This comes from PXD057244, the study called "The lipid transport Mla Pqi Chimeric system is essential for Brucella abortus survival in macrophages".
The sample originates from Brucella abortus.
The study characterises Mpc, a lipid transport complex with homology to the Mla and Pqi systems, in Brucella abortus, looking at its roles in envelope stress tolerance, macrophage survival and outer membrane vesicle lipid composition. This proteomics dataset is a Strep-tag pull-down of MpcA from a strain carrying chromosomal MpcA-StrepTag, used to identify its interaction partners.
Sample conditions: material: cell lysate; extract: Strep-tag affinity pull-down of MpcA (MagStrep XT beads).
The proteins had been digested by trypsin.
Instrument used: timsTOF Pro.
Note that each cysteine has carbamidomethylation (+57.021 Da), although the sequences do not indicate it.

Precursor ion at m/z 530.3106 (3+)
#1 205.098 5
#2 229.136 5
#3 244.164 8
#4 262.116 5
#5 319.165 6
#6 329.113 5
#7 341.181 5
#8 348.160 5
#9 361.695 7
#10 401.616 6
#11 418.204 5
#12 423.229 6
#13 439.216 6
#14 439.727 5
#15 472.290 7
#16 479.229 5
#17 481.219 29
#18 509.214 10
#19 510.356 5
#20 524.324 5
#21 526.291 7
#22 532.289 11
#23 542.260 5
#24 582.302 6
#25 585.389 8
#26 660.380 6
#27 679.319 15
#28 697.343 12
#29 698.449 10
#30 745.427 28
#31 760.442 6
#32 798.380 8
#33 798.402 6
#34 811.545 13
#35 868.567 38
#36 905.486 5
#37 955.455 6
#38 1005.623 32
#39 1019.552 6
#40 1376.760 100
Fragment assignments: y4 (472.290), y13²⁺ (660.380), y6 (698.449), y15²⁺ (745.427), y7 (811.545), y8 (868.567), y9 (1005.623), y14 (1376.760)
Plausible peptides: {"VLGGEGAHGILILSPR": "confident, 99%"}
Chemical formula: C71H121N21O20; Matched intensity: 50%; Backbone bonds with an ion: 8 of 15; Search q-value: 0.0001; Species: Brucella abortus; Order not fixed by the main ion series: G4-A7, L13-R16